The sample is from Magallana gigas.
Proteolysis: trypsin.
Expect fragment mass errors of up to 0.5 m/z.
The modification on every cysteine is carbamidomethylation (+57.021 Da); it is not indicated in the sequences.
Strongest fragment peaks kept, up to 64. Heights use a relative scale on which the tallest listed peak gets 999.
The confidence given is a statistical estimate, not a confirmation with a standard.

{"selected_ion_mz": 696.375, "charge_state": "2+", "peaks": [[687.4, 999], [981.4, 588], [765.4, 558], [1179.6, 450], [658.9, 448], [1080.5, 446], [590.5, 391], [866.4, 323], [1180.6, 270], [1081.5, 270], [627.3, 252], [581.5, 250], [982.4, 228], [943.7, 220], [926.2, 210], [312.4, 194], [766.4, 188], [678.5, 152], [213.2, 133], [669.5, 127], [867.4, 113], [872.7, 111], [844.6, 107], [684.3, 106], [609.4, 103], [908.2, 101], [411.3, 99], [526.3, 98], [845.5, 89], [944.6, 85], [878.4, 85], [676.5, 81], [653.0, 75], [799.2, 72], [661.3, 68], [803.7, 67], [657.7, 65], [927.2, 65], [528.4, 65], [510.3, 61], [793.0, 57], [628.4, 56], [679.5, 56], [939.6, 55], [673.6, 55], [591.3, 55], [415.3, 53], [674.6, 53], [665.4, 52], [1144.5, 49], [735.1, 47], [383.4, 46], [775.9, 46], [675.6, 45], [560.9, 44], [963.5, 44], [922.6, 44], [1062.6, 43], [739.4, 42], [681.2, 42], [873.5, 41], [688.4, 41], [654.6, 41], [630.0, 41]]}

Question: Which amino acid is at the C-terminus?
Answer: K (lysine).

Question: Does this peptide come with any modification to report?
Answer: No, there is none to report.

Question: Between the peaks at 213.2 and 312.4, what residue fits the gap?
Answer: Delta = 99.2; match: valine (V) (residue mass 99.1).

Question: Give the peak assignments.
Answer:
213.2 b2
312.4 b3
411.3 b4
510.3 y4
526.3 b5
581.5 y11-H2O^2
590.5 y11^2
609.4 b6-H2O
627.3 b6
628.4 b6+i
687.4 precursor-H2O^2
765.4 y7
766.4 y7+i
866.4 y8
867.4 y8+i
963.5 y9-H2O
981.4 y9
982.4 y9+i
1062.6 y10-H2O
1080.5 y10
1081.5 y10+i
1144.5 b11
1179.6 y11
1180.6 y11+i

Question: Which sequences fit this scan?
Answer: IVVVDTPGTFDTK
Conf.: 0.99
Other possibilities: none

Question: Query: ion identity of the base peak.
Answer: At m/z 687.4: precursor-H2O^2, corresponding to the whole peptide after loss of water.

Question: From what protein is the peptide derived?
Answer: GTPase IMAP family member 4 (CGI_10000709, K1PF90), residues 58 to 70.